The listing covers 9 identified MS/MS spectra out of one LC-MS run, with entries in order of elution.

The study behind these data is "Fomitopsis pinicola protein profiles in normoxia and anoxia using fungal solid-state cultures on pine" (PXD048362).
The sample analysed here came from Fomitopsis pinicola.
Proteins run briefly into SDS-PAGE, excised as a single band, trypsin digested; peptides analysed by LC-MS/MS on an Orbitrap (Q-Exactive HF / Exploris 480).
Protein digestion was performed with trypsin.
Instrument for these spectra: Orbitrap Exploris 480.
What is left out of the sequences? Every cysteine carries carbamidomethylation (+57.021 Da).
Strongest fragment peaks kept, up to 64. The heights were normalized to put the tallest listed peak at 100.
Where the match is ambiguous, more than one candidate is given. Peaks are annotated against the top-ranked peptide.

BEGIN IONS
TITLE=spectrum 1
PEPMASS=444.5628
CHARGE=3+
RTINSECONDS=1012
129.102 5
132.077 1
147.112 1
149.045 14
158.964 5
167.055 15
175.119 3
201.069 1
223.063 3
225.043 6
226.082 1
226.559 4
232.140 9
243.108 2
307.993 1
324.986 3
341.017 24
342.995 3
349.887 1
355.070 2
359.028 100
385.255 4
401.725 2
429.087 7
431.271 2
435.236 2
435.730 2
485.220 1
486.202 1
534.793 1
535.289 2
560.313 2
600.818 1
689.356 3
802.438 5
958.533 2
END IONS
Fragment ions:
  147.112 y1 +K
  431.271 y3 +QR
  560.313 y4 +E
  689.356 y5 +E
  802.438 y6 +L
  401.725 y6++
  958.533 y8 +GV
  600.818 y10++ +NQ
  129.102 y1-H2O
  534.793 y9-H2O++
  535.289 y9-NH3++
Proposed peptide: MNQGVLEEQRK
P(correct): 0.90
Alternatives: -
Precursor error: +0.2 ppm
Intensity explained: 11%
Order taken from the database: N2-Q3, G4-V5, Q9-R10

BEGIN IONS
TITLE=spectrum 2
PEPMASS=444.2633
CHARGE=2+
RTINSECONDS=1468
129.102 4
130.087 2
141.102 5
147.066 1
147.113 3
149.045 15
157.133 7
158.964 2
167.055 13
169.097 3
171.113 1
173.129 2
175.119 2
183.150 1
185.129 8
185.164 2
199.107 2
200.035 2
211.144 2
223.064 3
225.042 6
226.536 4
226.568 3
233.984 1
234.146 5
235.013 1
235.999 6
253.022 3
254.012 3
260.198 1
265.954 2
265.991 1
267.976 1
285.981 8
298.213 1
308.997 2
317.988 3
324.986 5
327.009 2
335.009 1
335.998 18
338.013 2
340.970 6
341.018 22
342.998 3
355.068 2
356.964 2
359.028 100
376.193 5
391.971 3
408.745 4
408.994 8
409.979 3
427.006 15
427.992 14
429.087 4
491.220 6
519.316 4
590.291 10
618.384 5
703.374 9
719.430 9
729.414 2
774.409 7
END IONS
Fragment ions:
  147.113 y1 +K
  260.198 y2 +L
  519.316 y5 +TSA
  618.384 y6 +V
  719.430 y7 +T
  408.745 y8++ +P
  169.097 b2 +AP
  129.102 y1-H2O
  130.087 y1-NH3
  141.102 a2
Proposed peptide: APTVTSALK
P(correct): 0.90
Alternatives: -
Precursor error: -0.4 ppm
Intensity explained: 10%
Order taken from the database: T5-A7

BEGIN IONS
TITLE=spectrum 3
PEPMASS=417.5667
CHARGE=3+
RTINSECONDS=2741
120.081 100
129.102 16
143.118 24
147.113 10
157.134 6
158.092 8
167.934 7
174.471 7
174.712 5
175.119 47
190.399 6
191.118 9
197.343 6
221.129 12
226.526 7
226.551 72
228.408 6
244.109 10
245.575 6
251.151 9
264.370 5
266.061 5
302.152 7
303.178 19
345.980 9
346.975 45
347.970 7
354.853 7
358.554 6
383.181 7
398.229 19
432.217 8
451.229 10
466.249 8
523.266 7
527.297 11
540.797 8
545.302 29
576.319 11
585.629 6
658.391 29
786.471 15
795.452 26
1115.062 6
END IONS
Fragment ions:
  175.119 y1 +R
  303.178 y2 +Q
  432.217 y3 +E
  545.302 y4 +L
  658.391 y5 +L
  795.452 y6 +H
  398.229 y6++
  540.797 y9++ +DGL
  576.319 y10++ +A
  158.092 y1-NH3
  527.297 y4-H2O
  143.118 a2
Proposed peptide: VADGLHLLEQR
P(correct): 0.99
Alternatives: -
Precursor error: +0.3 ppm
Intensity explained: 35%
Order taken from the database: D3-L5

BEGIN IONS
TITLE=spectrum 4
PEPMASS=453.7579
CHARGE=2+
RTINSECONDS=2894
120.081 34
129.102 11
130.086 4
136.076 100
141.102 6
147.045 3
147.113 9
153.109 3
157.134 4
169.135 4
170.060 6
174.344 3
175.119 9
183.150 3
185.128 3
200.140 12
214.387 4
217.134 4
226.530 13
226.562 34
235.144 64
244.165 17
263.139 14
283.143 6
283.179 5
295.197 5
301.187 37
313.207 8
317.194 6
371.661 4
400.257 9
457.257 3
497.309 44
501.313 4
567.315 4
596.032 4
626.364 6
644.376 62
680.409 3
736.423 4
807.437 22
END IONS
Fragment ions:
  147.113 y1 +K
  244.165 y2 +P
  301.187 y3 +G
  400.257 y4 +V
  497.309 y5 +P
  644.376 y6 +F
  807.437 y7 +Y
  263.139 b2 +VY
  129.102 y1-H2O
  130.086 y1-NH3
  283.179 y3-H2O
  235.144 a2
  120.081 Imm-F
  136.076 Imm-Y
Proposed peptide: VYFPVGPK
P(correct): 0.99
Alternatives: -
Precursor error: +0.2 ppm
Intensity explained: 72%
Order taken from the database: none

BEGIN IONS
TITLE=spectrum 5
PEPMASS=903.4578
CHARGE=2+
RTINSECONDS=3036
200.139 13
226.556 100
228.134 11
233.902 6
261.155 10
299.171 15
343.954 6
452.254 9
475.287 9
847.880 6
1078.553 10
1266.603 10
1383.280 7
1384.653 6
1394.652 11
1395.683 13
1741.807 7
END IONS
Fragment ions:
  261.155 y2 +NK
  475.287 y4 +TI
  1266.603 y13
  1394.652 y15 +GA
  228.134 b2 +QV
  299.171 b3 +A
  452.254 b5-NH3
  200.139 a2
Proposed peptide: QVALGAGMSSGSDAVTINK
P(correct): 0.90
Alternatives: -
Precursor error: +1.2 ppm
Intensity explained: 35%
Order taken from the database: Q1-V2, G5-A6, G7-V15, T16-I17, N18-K19

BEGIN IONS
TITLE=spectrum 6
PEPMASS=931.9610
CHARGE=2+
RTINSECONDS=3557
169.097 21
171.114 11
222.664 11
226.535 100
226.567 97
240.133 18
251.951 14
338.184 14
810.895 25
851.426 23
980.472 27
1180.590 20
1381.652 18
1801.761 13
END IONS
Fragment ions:
  338.184 y2 +YR
  851.426 y7
  980.472 y8 +E
  1180.590 y10 +SI
  1381.652 y12 +NS
  810.895 y15++ +PAA
  240.133 int PAA
Proposed peptide: EIPAANSSIEGDEIVYR
P(correct): 0.90
Alternatives: -
Precursor error: +0.9 ppm
Intensity explained: 35%
Order taken from the database: E1-I2, P3-A5, N6-S7, S8-I9, G11-V15, Y16-R17

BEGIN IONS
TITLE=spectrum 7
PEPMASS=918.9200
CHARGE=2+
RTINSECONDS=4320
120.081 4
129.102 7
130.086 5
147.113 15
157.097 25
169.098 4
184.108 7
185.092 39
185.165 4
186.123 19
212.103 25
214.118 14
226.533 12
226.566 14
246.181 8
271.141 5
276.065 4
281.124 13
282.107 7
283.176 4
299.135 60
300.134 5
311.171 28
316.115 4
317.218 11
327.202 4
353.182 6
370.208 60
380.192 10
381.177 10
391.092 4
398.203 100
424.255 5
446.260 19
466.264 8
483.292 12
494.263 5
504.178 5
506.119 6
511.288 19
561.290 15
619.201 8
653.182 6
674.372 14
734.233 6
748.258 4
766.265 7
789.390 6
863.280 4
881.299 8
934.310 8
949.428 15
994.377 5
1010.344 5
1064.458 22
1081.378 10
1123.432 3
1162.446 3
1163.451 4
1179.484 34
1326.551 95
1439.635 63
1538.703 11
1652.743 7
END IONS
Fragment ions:
  147.113 y1 +K
  246.181 y2 +V
  317.218 y3 +A
  446.260 y4 +E
  561.290 y5 +D
  674.372 y6 +L
  949.428 y8 +CD
  1064.458 y9 +D
  1179.484 y10 +D
  1326.551 y11 +F
  1439.635 y12 +I
  1538.703 y13 +V
  1652.743 y14 +N
  185.092 b2 +SP
  299.135 b3 +N
  398.203 b4 +V
  511.288 b5 +I
  129.102 y1-H2O
  130.086 y1-NH3
  1162.446 y10-NH3
  281.124 b3-H2O
  282.107 b3-NH3
  380.192 b4-H2O
  381.177 b4-NH3
  494.263 b5-NH3
  157.097 a2
  271.141 a3
  370.208 a4
  483.292 a5
  184.108 int PN-CO
  186.123 int NV-CO
  212.103 int PN
  214.118 int NV
  276.065 int DC
  311.171 int PNV
  316.115 int DEA
  327.202 int NVI
  391.092 int DDC
  424.255 int PNVI
  504.178 int DCDL
  506.119 int DDCD
  120.081 Imm-F
  1163.451 y10-NH3 iso1
Proposed peptide: SPNVIFDDCDLDEAVK
P(correct): 0.99
Alternatives: -
Precursor error: +0.4 ppm
Intensity explained: 86%
Order taken from the database: S1-P2, C9-D10

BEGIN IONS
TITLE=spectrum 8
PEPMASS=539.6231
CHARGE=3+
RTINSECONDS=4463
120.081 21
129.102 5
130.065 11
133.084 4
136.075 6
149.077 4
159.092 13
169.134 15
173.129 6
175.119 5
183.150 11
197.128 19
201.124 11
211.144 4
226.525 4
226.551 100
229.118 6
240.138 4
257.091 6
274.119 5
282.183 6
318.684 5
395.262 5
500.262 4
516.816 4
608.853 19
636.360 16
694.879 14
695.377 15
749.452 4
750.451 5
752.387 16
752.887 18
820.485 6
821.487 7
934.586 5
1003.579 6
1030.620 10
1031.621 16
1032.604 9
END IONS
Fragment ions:
  175.119 y1 +R
  1003.579 y8
  608.853 y10++ +GR
  694.879 y12++ +GD
  752.387 y13++ +D
  229.118 b2 +LD
  201.124 a2
  282.183 int PIA
  120.081 Imm-F
  159.092 Imm-W
  695.377 y12++ iso1
  752.887 y13++ iso1
Proposed peptide: LDGDGRPIAFTLWR
P(correct): 0.90
Alternatives: -
Precursor error: +0.2 ppm
Intensity explained: 33%
Order taken from the database: G3-D4, G5-R6, P7-W13

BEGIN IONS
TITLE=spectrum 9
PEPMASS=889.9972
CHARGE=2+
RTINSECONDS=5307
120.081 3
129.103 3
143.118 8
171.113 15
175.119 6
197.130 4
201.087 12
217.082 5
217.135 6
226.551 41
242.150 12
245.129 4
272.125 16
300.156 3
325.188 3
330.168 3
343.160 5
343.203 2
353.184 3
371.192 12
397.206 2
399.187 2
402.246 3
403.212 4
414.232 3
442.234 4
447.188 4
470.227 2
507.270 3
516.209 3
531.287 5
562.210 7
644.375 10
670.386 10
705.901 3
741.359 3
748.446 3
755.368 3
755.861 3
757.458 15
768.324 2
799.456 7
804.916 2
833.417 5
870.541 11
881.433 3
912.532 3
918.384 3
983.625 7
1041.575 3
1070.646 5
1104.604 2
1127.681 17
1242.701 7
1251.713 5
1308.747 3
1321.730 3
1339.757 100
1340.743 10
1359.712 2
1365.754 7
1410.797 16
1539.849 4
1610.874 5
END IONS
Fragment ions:
  175.119 y1 +R
  403.212 y3 +PM
  799.456 y7
  912.532 y8 +L
  1041.575 y9 +E
  1251.713 y11 +PI
  1308.747 y12 +G
  1365.754 y13 +G
  414.232 b5
  325.188 b4-H2O
Proposed peptide: AAISAGGPIELPSLVPMR
P(correct): 0.90
Alternatives: -
Precursor error: +2.1 ppm
Intensity explained: 9%
Order taken from the database: A1-A5, P8-I9, P12-V15, P16-M17
Likely also present: AVAEAPDGSLILLENLR [z=2] - b2 171.113, b3 242.150, b4 371.192, y3 402.246, y4 531.287, y5 644.375, y6 757.458, y7 870.541, y8 983.625, y10 1127.681, y11 1242.701, y12 1339.757, y13 1410.797, y15 1610.874